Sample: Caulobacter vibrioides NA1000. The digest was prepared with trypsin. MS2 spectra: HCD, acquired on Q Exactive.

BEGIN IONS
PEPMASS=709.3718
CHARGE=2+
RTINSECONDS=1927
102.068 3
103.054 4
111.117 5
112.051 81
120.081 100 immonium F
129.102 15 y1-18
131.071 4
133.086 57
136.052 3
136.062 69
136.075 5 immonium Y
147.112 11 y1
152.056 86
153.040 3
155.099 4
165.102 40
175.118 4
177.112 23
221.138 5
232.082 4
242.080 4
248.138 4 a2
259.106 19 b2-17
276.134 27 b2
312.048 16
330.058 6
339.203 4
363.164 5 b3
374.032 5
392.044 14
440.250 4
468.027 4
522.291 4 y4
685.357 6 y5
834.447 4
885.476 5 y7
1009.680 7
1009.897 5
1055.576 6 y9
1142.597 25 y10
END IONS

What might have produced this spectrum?
FQSGLSIYDFIK [0.99]

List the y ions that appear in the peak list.
y1, y4, y5, y7, y9 and y10.

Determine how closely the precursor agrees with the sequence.
Error +0.1 ppm vs. calculated m/z 709.3717.